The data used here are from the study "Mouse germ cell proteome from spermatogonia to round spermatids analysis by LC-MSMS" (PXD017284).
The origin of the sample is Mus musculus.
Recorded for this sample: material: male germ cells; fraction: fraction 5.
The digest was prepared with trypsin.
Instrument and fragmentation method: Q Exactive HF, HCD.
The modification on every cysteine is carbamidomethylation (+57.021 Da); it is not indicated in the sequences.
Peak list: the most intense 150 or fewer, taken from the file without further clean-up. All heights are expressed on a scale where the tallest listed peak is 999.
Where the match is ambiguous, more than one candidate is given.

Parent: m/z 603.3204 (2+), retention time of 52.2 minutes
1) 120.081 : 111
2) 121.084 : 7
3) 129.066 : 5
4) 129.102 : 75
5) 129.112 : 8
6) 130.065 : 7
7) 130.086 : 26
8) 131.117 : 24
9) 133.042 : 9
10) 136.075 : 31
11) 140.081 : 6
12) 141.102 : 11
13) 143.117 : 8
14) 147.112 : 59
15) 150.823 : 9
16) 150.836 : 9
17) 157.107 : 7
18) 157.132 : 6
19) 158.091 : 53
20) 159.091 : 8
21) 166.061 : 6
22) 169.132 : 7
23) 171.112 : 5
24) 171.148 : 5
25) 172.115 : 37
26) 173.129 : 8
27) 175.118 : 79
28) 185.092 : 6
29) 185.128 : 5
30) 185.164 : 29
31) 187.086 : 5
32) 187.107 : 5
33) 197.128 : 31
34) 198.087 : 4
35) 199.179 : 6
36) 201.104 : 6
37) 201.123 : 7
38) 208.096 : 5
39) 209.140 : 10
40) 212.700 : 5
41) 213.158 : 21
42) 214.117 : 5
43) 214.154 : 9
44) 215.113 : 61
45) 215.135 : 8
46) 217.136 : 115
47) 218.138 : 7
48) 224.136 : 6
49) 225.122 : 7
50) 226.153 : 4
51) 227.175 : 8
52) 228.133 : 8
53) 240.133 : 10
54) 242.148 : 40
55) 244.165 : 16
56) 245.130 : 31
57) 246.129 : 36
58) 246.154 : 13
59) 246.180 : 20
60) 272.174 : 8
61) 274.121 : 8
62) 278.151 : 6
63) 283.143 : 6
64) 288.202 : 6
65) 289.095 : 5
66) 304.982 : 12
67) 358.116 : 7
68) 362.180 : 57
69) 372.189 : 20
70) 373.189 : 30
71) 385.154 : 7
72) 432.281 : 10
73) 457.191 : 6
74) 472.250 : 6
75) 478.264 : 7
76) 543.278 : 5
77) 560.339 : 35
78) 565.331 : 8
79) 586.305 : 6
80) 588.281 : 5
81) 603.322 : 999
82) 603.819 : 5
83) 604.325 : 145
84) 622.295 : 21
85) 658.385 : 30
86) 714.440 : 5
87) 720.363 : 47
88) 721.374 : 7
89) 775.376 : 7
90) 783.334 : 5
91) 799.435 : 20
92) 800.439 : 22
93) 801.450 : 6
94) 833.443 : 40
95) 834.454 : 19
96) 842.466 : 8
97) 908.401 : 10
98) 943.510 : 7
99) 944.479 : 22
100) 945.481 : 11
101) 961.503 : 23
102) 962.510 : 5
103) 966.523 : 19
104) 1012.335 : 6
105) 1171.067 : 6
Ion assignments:
* 129.102 = y1-H2O
* 130.086 = y1-NH3
* 133.042 = Imm-C(cam)
* 147.112 = y1
* 217.136 = a2
* 218.138 = a2 13C
* 245.130 = b2
* 246.180 = y2
* 289.095 = CGA internal
* 373.189 = b3
* 432.281 = y4
* 472.250 = y9-H2O^2
* 560.339 = y6
* 603.322 = precursor^2
* 603.819 = precursor^2 13C
* 720.363 = y7
* 833.443 = y8
* 834.454 = y8 13C
* 943.510 = y9-H2O
* 944.479 = y9-NH3
* 945.481 = y9-NH3 13C
* 961.503 = y9
* 962.510 = y9 13C
Interpretation: MLQLCGASVVK
Certainty: 99%
Competing matches: none in contention
Mods: only the fixed ones | Chemical formula: C51H92N14O15S2 | Monoisotopic mass: 1204.6308 Da | Error: -3.8 ppm | Matched intensity: 55% | Cleavages seen: 7 of 10 | From protein: Breast cancer type 1 susceptibility protein homolog (Brca1, P48754) | Position in protein: 1725-1735 | Precursor neutral mass: 1204.626 Da | Order not fixed by the main ion series: M1-L2, G6-A7, S8-V9